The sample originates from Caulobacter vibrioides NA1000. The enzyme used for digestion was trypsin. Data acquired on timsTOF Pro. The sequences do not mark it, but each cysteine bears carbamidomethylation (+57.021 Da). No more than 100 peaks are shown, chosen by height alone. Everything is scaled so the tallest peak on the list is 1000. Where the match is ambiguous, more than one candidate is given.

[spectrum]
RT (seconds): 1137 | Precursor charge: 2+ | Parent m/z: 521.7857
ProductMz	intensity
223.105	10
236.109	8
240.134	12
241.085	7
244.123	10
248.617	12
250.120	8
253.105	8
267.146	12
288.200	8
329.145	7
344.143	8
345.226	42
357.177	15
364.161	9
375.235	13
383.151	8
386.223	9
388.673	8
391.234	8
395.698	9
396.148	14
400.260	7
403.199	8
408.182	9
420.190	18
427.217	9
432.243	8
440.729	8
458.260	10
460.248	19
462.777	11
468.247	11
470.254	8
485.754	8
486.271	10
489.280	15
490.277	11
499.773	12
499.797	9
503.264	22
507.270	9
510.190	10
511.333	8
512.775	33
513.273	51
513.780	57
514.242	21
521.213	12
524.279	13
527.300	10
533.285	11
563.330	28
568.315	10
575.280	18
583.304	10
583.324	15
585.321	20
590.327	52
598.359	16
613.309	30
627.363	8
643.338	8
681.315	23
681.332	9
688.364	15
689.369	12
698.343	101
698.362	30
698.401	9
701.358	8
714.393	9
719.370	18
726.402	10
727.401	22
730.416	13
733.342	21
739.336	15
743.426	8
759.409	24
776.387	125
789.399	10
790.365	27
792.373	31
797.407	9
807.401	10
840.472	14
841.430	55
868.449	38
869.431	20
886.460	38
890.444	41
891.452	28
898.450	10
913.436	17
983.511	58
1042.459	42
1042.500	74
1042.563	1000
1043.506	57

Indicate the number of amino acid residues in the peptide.
9 residues.

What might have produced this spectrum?
RPTIDDVAR
Reliability: 99%

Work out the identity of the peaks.
1042.563	prec
698.343	b6
513.273	prec-NH3++
345.226	y3
886.460	y8
868.449	b8
512.775	prec-H2O++
681.315	b6-NH3
869.431	y8-NH3
460.248	y4
575.280	y5
688.364	y6
583.324	b5
689.369	y6 M+1
789.399	y7
797.407	b7

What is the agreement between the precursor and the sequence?
Theoretical m/z = 521.7856, thus error = +0.1 ppm.

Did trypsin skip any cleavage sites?
No.

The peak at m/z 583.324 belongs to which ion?
The identity of the m/z 583.324 peak is b5: the first 5 residues (RPTID), charge 1+.

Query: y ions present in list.
y3, y4, y5, y6, y7 and y8.